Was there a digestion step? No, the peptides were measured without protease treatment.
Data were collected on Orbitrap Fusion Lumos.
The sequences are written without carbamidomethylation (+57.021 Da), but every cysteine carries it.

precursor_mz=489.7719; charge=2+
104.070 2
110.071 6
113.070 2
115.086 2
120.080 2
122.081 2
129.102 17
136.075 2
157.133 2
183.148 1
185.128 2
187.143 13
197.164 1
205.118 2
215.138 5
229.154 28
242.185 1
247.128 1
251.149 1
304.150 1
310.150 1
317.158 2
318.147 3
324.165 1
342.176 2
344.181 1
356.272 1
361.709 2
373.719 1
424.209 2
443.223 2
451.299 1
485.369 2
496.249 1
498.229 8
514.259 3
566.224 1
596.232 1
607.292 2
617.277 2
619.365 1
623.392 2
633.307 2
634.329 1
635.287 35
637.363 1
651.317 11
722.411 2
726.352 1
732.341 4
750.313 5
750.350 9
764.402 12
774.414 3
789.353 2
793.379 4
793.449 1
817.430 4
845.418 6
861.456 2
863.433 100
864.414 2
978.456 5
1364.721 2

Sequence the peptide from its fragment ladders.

Taking the precursor at m/z 489.7719 with its charge of 2+, we get a neutral mass of 977.529 Da.

y ions read from the C-terminal end; the starting point is water plus a proton (19.018):
y2 205.118: +186.100 = a gap that fits S + V (order open)
y3 342.176: +137.058 = H
y4 443.223: +101.047 = T
y5 514.259: +71.036 = A
y6 651.317: +137.058 = H
y7 764.402: +113.085 = L/I
From the final y ion to the whole peptide (MH+): 214.13 = a gap that fits L/I + T (order open)

b series, read from the N-terminus, beginning at a proton (1.007):
b2 215.138: +214.131 = a gap that fits L/I + T (order open)
b? 637.363: +422.225 = a gap that this step does not resolve
b? 861.456: +224.093 = a gap that fits H + S (order open)
Subtract the last b ion from the whole peptide (MH+, less water): 99.07 = V

Joining the ladders at b 861.456 and y 205.118: 87.03 = S

Result: <214.131>LHATHSV, incomplete where a mass is shown. Read L as L or I.

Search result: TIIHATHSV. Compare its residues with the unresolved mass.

Gap 214.131 -> TI (214.132)
Total: 977.529 Da calculated, 977.529 Da from the precursor.

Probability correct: 99%
Peaks accounted for:
205.118	y2
342.176	y3
443.223	y4
514.259	y5
651.317	y6
764.402	y7
215.138	b2
637.363	b6
861.456	b8
324.165	y3-H2O
496.249	y5-H2O
633.307	y6-H2O
317.158	y6-H2O++
187.143	a2
110.071	imm H